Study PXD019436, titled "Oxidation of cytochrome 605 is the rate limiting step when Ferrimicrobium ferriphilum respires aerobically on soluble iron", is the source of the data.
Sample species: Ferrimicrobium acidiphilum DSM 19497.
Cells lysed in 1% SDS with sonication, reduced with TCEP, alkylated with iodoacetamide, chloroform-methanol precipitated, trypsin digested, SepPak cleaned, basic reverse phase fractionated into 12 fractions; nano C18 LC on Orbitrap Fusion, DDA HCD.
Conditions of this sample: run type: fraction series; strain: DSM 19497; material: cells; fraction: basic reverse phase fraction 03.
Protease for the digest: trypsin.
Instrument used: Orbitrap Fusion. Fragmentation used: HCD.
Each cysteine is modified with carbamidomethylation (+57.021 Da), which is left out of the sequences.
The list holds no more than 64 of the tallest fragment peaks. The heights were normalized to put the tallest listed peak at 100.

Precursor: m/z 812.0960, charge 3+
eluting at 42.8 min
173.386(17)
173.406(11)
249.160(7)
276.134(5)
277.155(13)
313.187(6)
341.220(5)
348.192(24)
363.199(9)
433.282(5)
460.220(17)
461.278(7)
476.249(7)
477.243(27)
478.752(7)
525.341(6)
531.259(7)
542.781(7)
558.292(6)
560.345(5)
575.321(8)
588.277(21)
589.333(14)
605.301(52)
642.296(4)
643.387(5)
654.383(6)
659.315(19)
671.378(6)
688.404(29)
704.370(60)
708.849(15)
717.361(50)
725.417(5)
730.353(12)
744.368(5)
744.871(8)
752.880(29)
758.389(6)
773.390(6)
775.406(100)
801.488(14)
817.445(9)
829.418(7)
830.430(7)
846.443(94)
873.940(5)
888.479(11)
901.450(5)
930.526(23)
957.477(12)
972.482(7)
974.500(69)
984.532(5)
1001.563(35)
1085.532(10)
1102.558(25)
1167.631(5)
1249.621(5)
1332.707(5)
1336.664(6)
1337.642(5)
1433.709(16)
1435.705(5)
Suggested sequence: LYALQVLEAPSFQQAAVQNSTR
Estimated confidence: secure
PTMs: none | Monoisotopic mass: 2433.2652 Da | Share of listed intensity explained: 85% | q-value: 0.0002 | Protein match: Penicillin-binding protein PbpB (pbpB1, A0A0D8FXR8) | Protein's organism: Ferrimicrobium acidiphilum | Measured neutral mass: 2433.266 Da | Order not fixed by the main ion series: L1-Y2, S20-R22
Assignments:
249.160,a2
276.134,internal FQ
277.155,b2
313.187,internal ALQ
341.220,internal LQV
348.192,b3
363.199,y3
433.282,a4
460.220,y4-NH3
461.278,b4
476.249,internal YALQ
477.243,y4
478.752,y9-H2O(2+)
542.781,y10-H2O(2+)
588.277,y5-NH3
589.333,b5
605.301,y5
659.315,internal PSFQQA
671.378,b6-NH3
688.404,b6
704.370,y6
708.849,y13-NH3(2+)
717.361,y13(2+)
744.368,y14-NH3(2+)
744.871,y14-NH3(2+) M+1
752.880,y14(2+)
775.406,y7
801.488,b7
829.418,y8-NH3
846.443,y8
873.940,y16(2+)
930.526,b8
957.477,y9-NH3
974.500,y9
984.532,b9-NH3
1001.563,b9
1085.532,y10-NH3
1102.558,y10
1167.631,b11-H2O
1249.621,y11
1332.707,b12
1336.664,y12
1433.709,y13